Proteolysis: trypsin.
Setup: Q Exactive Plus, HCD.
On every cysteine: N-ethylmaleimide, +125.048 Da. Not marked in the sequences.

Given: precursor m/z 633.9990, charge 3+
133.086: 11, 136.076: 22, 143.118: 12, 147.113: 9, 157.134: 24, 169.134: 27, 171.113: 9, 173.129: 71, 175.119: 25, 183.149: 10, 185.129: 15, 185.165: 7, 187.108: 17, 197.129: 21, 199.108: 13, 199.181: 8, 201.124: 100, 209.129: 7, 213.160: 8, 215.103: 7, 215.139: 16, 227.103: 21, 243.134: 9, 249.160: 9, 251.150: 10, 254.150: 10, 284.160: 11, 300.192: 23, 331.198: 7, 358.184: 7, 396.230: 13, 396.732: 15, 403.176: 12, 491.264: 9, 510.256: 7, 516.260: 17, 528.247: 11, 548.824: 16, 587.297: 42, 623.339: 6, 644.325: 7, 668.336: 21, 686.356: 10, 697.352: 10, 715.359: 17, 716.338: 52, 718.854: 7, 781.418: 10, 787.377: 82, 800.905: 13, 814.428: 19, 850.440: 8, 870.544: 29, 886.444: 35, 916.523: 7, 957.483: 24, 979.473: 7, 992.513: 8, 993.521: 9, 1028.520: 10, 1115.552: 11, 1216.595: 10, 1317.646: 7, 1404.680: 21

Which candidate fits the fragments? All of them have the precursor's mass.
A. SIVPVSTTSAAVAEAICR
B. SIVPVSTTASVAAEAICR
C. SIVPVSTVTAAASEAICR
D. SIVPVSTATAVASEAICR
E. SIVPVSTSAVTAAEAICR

A, SIVPVSTTSAAVAEAICR. Ion types: b and y; matched: 17 for A, 15 for B, 12 for C, 12 for D and 13 for E.

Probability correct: 99%
Fragment annotation: 201.124 is b2 | 787.377 is y6 | 173.129 is a2 | 716.338 is y5 | 587.297 is y4 | 886.444 is y7 | 169.134 is int(VP-28) | 175.119 is y1 | 957.483 is y8 | 157.134 is int(AI-28) | 300.192 is b3 | 1404.680 is y13 | 197.129 is int(VP) | 516.260 is y3 | 187.108 is int(VS) | 185.129 is int(AI) | 800.905 is y15(2+) | 143.118 is int(AV-28) | 403.176 is y2 | 1115.552 is y10 | 284.160 is int(PVS) | 1216.595 is y11 | 1028.520 is y9 | 171.113 is int(AV) | 850.440 is y16(2+) | 213.160 is int(IV) | 1317.646 is y12 | 185.165 is int(IV-28)